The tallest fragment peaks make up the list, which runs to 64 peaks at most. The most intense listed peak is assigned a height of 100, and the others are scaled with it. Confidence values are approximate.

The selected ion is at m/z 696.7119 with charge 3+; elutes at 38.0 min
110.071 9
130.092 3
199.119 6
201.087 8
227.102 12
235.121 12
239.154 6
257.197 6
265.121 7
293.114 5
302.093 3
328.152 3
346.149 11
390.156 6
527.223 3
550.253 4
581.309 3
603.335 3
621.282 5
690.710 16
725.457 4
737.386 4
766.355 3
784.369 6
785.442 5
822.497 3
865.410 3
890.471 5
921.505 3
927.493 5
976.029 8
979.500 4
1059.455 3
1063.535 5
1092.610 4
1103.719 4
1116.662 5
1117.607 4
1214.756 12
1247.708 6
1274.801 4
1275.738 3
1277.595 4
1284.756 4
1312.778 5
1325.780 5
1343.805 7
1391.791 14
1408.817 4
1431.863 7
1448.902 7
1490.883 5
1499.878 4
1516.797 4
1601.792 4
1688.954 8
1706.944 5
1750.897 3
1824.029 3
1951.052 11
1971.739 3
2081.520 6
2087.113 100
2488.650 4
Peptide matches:
  HPEYAVSVLLRLAKEYEA	very strong
Bond coverage: 10 of 17 | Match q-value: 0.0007 | Order not shown by the fragments: E3-Y4, R11-E15, Y16-A18
Fragment annotation:
110.071 9 Imm-H
130.092 3 none
199.119 6 none
201.087 8 y2-H2O+
227.102 12 none
235.121 12 b2+
239.154 6 none
257.197 6 none
265.121 7 none
293.114 5 none
302.093 3 none
328.152 3 none
346.149 11 b3-H2O+
390.156 6 none
527.223 3 b4+
550.253 4 int(KEYE)
581.309 3 none
603.335 3 y10++
621.282 5 y5-H2O+
690.710 16 precursor-H2O+++
725.457 4 none
737.386 4 none
766.355 3 b7-H2O+
784.369 6 b7+
785.442 5 none
822.497 3 none
865.410 3 b8-H2O+
890.471 5 none
921.505 3 none
927.493 5 y16++
976.029 8 y17++
979.500 4 y8+
1059.455 3 none
1063.535 5 none
1092.610 4 y9+
1103.719 4 none
1116.662 5 none
1117.607 4 none
1214.756 12 none
1247.708 6 b11-H2O+
1274.801 4 none
1275.738 3 none
1277.595 4 none
1284.756 4 none
1312.778 5 none
1325.780 5 none
1343.805 7 none
1391.791 14 y12+
1408.817 4 none
1431.863 7 b13-H2O+
1448.902 7 none
1490.883 5 y13+
1499.878 4 none
1516.797 4 none
1601.792 4 none
1688.954 8 b15-H2O+
1706.944 5 b15+
1750.897 3 none
1824.029 3 none
1951.052 11 y17+
1971.739 3 none
2081.520 6 none
2087.113 100 none
2488.650 4 none

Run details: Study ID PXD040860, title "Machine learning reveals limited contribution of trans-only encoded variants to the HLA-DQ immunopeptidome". The sample was prepared from Homo sapiens. The sample: run type: fraction series; strain: IHW09013; material: HLA-homozygous B lymphoblastoid cells; medium: RPMI with 15% fetal bovine serum and sodium pyruvate; extract: HLA-DQ-bound peptides (SPVL3 antibody affinity eluate); fraction: RP-HPLC fraction 27. The analysis was done without digesting the sample with a protease. MS used: TripleTOF 5600.